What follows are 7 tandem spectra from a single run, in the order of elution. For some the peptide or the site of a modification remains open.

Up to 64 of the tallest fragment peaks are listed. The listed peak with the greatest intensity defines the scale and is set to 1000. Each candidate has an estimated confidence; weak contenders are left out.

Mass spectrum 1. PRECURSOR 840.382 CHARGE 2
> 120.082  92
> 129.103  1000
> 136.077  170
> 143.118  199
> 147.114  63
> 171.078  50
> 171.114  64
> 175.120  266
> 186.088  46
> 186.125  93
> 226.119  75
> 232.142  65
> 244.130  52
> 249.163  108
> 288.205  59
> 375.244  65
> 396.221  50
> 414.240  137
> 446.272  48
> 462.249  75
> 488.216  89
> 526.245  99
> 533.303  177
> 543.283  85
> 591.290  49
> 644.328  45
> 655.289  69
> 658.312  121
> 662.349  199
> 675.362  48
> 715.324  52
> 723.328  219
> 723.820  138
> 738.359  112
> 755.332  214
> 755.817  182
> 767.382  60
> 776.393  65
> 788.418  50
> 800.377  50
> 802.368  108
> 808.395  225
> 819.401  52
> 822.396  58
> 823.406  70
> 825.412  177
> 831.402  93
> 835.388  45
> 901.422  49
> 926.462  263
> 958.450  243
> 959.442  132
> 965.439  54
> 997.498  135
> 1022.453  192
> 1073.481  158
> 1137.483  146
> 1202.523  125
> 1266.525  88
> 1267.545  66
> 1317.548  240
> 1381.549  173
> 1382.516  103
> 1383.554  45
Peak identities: 175.120 (y1), 958.450 (y8-CH4SO), 1317.548 (y11-CH4SO), 723.328 (y12-CH4SO²⁺), 755.332 (y12²⁺), 143.118 (a2), 1022.453 (y8), 1381.549 (y11), 136.077 (Imm-Y), 1073.481 (y9-CH4SO), 1137.483 (y9), 414.240 (b4), 1202.523 (y10-CH4SO), 658.312 (b6), 738.359 (y6-CH4SO), 802.368 (y6), 526.245 (y4), 120.082 (Imm-F), 1266.525 (y10), 543.283 (b5), 462.249 (y4-CH4SO), 655.289 (y5), 232.142 (y2), 171.114 (b2), 965.439 (y7), 715.324 (b7), 396.221 (b4-H2O), 591.290 (y5-CH4SO)
Matches:
1. GIKDEDGYFQ(+0.98)FM(+15.99)GR (0.99)
Theoretical neutral mass: 1678.7297 Da

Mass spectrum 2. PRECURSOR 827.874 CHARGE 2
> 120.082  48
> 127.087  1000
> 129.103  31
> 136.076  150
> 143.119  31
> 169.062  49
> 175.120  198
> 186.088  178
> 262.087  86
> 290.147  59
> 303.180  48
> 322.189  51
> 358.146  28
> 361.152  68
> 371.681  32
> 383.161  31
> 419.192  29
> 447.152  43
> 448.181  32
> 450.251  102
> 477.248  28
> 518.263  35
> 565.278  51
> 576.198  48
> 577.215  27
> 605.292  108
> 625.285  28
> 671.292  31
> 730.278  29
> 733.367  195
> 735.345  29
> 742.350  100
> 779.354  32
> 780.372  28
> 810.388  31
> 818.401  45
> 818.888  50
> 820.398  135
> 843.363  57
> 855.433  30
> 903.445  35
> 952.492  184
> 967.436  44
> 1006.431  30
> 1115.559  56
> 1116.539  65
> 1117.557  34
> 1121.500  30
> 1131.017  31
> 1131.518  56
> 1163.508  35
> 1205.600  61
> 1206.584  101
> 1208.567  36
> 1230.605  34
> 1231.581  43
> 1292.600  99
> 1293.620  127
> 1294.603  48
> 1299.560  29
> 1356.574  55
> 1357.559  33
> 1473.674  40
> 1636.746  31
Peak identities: 175.120 (y1), 733.367 (y6), 186.088 (b2), 820.398 (y7), 450.251 (y3), 1356.574 (y11), 565.278 (y4), 169.062 (b2-NH3), 120.082 (Imm-F), 303.180 (y2), 967.436 (y8), 1299.560 (y10)
Matches:
1. GQLGNW(+31.99)M(+15.99)SPADFQR (0.90)
Theoretical neutral mass: 1653.7206 Da
From protein: Phosphoenolpyruvate carboxykinase [GTP], mitochondrial (PCK2, Q16822)
Species: Homo sapiens

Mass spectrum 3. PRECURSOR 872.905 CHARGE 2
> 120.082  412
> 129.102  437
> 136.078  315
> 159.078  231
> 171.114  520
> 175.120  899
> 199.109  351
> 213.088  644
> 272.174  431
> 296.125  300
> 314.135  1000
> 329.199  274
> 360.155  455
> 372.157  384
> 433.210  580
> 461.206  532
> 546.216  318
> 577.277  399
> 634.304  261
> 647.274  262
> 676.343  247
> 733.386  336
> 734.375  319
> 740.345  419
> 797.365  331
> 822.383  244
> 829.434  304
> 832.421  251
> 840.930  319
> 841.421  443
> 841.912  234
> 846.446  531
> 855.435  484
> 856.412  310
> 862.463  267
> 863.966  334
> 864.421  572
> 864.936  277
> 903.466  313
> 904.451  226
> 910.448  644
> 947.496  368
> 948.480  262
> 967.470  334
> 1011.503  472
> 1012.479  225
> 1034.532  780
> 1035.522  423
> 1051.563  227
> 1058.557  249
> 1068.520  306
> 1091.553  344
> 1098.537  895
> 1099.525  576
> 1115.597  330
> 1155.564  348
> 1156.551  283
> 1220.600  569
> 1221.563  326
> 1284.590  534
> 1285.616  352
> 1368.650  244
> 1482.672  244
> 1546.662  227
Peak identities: 314.135 (b3), 175.120 (y1), 1098.537 (y10), 1034.532 (y10-CH4SO), 910.448 (y8), 433.210 (a4), 1220.600 (y11-CH4SO), 1284.590 (y11), 461.206 (b4), 171.114 (a2), 1011.503 (y9), 360.155 (PDF internal), 272.174 (y2), 740.345 (y6), 120.082 (Imm-F), 577.277 (y5), 947.496 (y9-CH4SO), 199.109 (b2), 136.078 (Imm-Y), 296.125 (b3-H2O), 647.274 (b5), 676.343 (y6-CH4SO), 822.383 (y14²⁺), 1546.662 (y13)
Matches:
1. TPDFE(+57.02)STGLYSAM(+15.99)PR (0.75)
2. another sequence or form (0.25)

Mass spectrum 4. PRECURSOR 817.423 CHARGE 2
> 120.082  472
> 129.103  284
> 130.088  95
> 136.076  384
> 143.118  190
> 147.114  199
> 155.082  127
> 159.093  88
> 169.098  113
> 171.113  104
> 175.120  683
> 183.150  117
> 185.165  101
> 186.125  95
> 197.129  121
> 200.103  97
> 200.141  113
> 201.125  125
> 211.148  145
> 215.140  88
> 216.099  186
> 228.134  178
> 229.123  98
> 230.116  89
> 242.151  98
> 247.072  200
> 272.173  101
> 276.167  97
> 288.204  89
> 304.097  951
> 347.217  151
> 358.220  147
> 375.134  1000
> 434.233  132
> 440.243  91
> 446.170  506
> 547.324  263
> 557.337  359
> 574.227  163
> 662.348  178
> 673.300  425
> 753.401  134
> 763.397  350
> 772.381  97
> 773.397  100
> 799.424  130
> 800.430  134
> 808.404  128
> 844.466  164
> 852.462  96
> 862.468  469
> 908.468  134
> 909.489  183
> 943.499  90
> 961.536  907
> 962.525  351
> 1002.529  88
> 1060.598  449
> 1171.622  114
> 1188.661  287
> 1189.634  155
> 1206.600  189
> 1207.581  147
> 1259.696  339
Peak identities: 375.134 (b4), 304.097 (b3), 961.536 (y9), 175.120 (y1), 446.170 (b5), 862.468 (y8), 1060.598 (y10), 673.300 (b7), 763.397 (y7), 1259.696 (y12), 1188.661 (y11), 547.324 (y5), 247.072 (b2), 662.348 (y6), 228.134 (QV internal), 844.466 (y8-H2O), 574.227 (b6), 434.233 (y4), 808.404 (precursor-H2O²⁺), 201.125 (VT internal), 1171.622 (y11-NH3), 200.141 (QV-CO internal), 276.167 (y2), 200.103 (AQ internal)
Matches:
1. (+27.99)-AM(+15.99)GAAQVVVTDLSATR (0.90)
Theoretical neutral mass: 1632.8141 Da
From protein: Sorbitol dehydrogenase (SORD, Q00796)
Species: Homo sapiens

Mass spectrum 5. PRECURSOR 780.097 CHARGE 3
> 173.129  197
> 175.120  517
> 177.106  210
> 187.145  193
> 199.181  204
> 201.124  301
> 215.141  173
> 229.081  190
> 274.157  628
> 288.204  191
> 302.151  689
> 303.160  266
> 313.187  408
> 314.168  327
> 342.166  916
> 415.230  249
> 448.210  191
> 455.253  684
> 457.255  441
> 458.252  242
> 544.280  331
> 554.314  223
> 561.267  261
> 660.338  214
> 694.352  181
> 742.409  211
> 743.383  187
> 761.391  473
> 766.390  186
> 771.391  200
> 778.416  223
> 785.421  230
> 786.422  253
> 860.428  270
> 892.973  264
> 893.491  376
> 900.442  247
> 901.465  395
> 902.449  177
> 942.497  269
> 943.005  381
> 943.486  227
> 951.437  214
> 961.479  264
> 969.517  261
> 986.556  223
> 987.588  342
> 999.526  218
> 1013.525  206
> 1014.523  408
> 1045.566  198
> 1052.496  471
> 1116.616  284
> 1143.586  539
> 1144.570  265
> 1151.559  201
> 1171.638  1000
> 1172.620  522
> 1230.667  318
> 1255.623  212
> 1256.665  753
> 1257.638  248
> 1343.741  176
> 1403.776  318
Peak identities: 1171.638 (y10), 342.166 (b3), 455.253 (b4), 175.120 (y1), 761.391 (y6), 313.187 (PSK internal), 943.005 (y17²⁺+i), 314.168 (a3), 942.497 (y17²⁺), 892.973 (y16²⁺), 961.479 (y8), 561.267 (y4), 943.486 (y8-H2O), 554.314 (b5), 660.338 (y5), 742.409 (y13²⁺), 229.081 (b2), 766.390 (b7-H2O)
Matches:
1. (+27.99)-AELLVTEAPSKPITVTVEEQR (0.85)
2. another sequence or form (0.15)
Theoretical neutral mass: 2337.2428 Da
From protein: Basement membrane-specific heparan sulfate proteoglycan core protein (HSPG2, P98160)
Species: Homo sapiens

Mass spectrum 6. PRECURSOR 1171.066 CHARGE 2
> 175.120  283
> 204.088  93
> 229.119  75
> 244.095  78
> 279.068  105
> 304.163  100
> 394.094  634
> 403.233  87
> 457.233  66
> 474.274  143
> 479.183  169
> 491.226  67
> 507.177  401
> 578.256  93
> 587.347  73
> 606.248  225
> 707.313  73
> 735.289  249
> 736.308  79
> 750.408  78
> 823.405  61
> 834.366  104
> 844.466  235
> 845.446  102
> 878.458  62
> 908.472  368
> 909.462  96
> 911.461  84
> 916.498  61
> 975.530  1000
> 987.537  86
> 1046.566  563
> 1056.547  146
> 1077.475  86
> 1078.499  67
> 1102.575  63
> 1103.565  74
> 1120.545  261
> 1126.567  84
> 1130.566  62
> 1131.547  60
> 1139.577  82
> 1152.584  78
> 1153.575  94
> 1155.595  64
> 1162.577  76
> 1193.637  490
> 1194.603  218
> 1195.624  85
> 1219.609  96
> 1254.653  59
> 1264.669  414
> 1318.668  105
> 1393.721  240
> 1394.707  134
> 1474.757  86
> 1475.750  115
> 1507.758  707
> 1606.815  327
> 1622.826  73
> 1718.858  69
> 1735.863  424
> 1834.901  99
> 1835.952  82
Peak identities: 975.530 (y8), 1507.758 (y13), 394.094 (b3), 1046.566 (y9), 1193.637 (y10), 1735.863 (y15), 1264.669 (y11), 507.177 (b4), 1606.815 (y14), 175.120 (y1), 735.289 (b6), 1393.721 (y12), 606.248 (b5), 479.183 (a4), 474.274 (y4), 279.068 (b2), 834.366 (b7), 304.163 (y2), 1834.901 (y16), 909.462 (y16-NH3²⁺), 403.233 (y3), 750.408 (y6), 244.095 (NE internal), 229.119 (DL internal), 587.347 (y5), 1718.858 (y15-NH3), 457.233 (y4-NH3), 878.458 (y7)
Matches:
1. DM(+31.99)DLVEVNEAFAPQYLAVER (0.85)
2. another sequence or form (0.15)
Theoretical neutral mass: 2340.0944 Da
From protein: 3-ketoacyl-CoA thiolase, mitochondrial (ACAA2, P42765)
Species: Homo sapiens

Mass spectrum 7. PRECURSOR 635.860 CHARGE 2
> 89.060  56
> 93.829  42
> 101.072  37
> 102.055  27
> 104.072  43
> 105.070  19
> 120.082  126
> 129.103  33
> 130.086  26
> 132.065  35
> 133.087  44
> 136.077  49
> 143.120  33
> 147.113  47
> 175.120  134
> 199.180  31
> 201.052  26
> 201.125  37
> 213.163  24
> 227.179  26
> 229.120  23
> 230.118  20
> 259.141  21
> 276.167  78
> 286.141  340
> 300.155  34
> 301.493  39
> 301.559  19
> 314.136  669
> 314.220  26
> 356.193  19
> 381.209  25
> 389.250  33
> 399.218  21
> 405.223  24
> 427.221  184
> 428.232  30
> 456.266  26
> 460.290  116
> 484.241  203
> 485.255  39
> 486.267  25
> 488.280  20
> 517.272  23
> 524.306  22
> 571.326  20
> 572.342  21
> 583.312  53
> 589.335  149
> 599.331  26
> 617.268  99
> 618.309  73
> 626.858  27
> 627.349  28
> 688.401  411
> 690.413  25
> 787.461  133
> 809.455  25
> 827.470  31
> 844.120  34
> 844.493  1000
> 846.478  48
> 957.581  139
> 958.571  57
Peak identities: 844.493 (y8), 314.136 (b3), 688.401 (y6), 286.141 (a3), 484.241 (b5), 427.221 (b4), 589.335 (y5), 957.581 (y9), 175.120 (y1), 787.461 (y7), 460.290 (y4), 276.167 (y2), 583.312 (b6), 201.125 (DL-CO internal), 300.155 (VEA internal), 389.250 (y3), 827.470 (y8-NH3), 627.349 (precursor-NH3²⁺), 102.055 (Imm-E), 626.858 (precursor-H2O²⁺), 201.052 (b2), 229.120 (DL internal), 259.141 (y2-NH3), 571.326 (y5-H2O)
Matches:
1. (+27.99)-GDLIGVVEALTR (0.90)
Theoretical neutral mass: 1269.6929 Da
From protein: Patatin-like phospholipase domain-containing protein 6 (PNPLA6, Q8IY17)
Species: Homo sapiens

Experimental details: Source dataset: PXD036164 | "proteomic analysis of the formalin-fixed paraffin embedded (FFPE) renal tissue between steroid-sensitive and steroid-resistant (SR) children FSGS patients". This one is from Homo sapiens. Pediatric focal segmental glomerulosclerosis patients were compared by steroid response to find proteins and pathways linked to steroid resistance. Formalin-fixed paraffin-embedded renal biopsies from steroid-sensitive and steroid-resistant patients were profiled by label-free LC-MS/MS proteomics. Sample details: material: kidney biopsy, formalin-fixed paraffin-embedded; clinical group: focal segmental glomerulosclerosis (children). Digestion protease: trypsin. The measurements used Q Exactive HF as the mass spectrometer and HCD for fragmentation.